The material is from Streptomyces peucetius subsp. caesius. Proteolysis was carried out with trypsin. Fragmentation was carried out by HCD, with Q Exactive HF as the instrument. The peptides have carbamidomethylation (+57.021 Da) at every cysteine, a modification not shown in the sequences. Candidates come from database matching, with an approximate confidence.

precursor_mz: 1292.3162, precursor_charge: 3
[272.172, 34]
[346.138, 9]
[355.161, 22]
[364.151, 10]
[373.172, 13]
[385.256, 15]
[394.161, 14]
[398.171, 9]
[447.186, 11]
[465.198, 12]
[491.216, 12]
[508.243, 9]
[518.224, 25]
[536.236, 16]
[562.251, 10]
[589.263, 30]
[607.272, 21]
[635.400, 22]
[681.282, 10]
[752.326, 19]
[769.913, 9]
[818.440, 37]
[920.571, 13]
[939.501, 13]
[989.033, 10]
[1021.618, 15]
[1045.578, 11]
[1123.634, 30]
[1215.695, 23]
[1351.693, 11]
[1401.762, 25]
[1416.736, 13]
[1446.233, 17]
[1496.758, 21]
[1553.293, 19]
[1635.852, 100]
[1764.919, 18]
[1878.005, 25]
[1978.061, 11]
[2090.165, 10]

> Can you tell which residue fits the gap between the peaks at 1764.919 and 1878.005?
The two peaks differ by 113.086; this matches leucine or isoleucine (L/I), residue mass 113.084.

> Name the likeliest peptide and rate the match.
1. AATEYAYLTGDQTEDGVLVLEPHGEGHTATIHLLPR (99%)

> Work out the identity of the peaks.
y(15): 1635.852
y(15)++: 818.440
y(2): 272.172
y(21)++: 1123.634
b(6)-H2O: 589.263
b(5)-H2O: 518.224
y(13): 1401.762
y(17): 1878.005
y(11): 1215.695
y(5): 635.400
b(4)-H2O: 355.161
y(28)++: 1496.758
b(6): 607.272
y(29)++: 1553.293
b(7)-H2O: 752.326
y(16): 1764.919
y(27)++: 1446.233
b(5): 536.236
y(9): 1021.618
y(3): 385.256
int. TEY: 394.161
y(8): 920.571
b(4): 373.172
y(17)++: 939.501
int. ATEY: 465.198
y(19)++: 1045.578
y(25)-NH3++: 1351.693
int. EYA: 364.151
y(19): 2090.165
y(18)++: 989.033
y(14)++: 769.913
a(5): 508.243
int. YAY: 398.171
int. EYA-H2O: 346.138

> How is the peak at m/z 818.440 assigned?
The peak at m/z 818.440 comes from y(15)++, that is, the last 15 residues (PHGEGHTATIHLLPR), charge 2+.

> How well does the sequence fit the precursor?
The m/z calculates to 1292.3131, so the error is +2.4 ppm.

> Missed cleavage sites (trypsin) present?
Missed cleavages: none.

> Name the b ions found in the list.
b4, b5 and b6.